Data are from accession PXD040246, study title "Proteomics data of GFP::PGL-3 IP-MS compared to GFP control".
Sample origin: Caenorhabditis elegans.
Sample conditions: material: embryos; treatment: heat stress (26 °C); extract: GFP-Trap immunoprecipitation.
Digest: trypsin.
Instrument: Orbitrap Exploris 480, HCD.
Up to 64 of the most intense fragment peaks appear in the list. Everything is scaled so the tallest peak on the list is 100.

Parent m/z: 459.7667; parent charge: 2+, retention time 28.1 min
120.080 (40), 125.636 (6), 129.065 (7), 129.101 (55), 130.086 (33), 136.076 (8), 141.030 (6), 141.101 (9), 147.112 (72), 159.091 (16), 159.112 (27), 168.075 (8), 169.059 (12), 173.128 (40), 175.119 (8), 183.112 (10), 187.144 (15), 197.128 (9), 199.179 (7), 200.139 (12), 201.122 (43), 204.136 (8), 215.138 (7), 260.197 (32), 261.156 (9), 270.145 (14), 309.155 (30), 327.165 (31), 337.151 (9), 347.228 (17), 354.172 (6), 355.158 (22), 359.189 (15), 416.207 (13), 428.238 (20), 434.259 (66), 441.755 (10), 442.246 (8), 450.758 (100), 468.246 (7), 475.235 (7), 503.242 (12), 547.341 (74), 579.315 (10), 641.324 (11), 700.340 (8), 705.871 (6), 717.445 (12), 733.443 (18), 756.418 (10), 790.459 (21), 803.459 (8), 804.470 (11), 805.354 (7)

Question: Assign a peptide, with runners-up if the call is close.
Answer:
1) QGSVLSSLK, secure

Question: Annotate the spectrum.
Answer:
ion	m/z
y1	147.112
y2	260.197
y3	347.228
y4	434.259
y5	547.341
y7	733.443
y8	790.459
y1-H2O	129.101
y1-NH3	130.086
b2-H2O	168.075
b2-NH3	169.059
b4-H2O	354.172
b4-NH3	355.158
b5-NH3	468.246
b7-H2O	641.324
p-H2O 2+	450.758
int. LS-CO	173.128
int. LS-H2O	183.112
int. LS	201.122

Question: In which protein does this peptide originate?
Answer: Stromal interaction molecule 1 (stim-1, G5EF60), residues 330 to 338.